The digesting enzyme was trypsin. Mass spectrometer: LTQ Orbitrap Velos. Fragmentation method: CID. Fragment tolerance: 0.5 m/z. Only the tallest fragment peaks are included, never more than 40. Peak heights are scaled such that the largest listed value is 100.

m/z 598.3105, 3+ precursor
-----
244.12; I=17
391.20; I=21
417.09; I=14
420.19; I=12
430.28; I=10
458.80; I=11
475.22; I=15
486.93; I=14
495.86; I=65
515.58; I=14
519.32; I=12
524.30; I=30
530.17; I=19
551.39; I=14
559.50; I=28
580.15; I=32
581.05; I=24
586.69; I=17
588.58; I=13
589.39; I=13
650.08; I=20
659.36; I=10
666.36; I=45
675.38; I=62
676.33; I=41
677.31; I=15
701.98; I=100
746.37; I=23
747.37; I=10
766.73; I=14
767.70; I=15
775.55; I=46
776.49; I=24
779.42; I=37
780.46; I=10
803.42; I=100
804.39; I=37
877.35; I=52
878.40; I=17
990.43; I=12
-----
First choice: LQETGFSNLGAGNLFPK
Estimated probability: 99%
Elemental formula: C81H125N21O25; Measured neutral mass: 1791.910 Da
Marked peaks: y2 = 244.12, y3 = 391.20, b8-H2O 2+ = 430.28, y9 2+ = 458.80, b9-H2O 2+ = 486.93, b9 2+ = 495.86, b10 2+ = 524.30, y11 2+ = 559.50, b12 2+ = 588.58, b6-NH3 = 659.36, y6 = 675.38, b14 2+ = 701.98, y7 = 746.37, y7 M+1 = 747.37, b15 2+ = 775.55, y8 = 803.42, y8 M+1 = 804.39, b8 = 877.35, b8 M+1 = 878.40, b9 = 990.43